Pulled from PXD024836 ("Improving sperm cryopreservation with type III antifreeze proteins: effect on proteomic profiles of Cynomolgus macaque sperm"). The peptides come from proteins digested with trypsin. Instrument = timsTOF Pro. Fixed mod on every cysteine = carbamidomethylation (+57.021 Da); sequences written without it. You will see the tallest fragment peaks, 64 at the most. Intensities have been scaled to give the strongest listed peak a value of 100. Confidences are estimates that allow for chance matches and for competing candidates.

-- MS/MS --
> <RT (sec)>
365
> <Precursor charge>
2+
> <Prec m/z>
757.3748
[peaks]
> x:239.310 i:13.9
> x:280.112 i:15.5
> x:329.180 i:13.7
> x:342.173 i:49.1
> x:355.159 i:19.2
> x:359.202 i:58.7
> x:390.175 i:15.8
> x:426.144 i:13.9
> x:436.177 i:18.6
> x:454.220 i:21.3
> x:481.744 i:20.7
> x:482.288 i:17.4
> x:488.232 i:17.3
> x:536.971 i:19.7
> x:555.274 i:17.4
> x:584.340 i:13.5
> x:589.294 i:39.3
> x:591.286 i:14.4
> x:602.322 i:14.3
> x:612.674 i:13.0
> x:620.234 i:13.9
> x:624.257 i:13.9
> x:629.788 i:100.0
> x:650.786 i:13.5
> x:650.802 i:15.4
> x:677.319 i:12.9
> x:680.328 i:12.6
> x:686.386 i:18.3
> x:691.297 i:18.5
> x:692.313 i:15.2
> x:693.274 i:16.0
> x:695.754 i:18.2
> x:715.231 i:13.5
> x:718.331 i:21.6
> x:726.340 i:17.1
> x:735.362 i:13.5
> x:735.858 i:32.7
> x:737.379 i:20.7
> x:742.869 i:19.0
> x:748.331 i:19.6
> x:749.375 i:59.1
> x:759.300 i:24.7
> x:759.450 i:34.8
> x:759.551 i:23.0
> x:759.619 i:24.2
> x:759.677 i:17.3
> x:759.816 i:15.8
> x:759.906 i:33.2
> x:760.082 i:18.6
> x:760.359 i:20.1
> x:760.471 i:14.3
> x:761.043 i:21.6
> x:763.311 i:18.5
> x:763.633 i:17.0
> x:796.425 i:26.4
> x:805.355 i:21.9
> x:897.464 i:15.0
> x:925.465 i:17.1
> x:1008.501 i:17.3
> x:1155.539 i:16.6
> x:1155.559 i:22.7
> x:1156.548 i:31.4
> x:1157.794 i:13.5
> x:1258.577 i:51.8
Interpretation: VRPQEVSETEPSR
Conf.: 90%
Mods: none
Chemical formula: C62H104N20O24
Mass error: -12.0 ppm
Share of listed intensity explained: 31%
Cleavages seen: 5 of 12
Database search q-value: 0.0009
Precursor neutral mass: 1512.735 Da
Order not shown by the fragments: V1-R2, P3-V6, T9-E10, P11-R13
Ions assigned: 342.173 y3-NH3, 355.159 internal PQE, 359.202 y3, 589.294 y5, 629.788 y11^2+, 718.331 y6, 796.425 b7, 805.355 y7, 925.465 b8, 1008.501 b9-H2O, 1155.559 b10, 1258.577 y11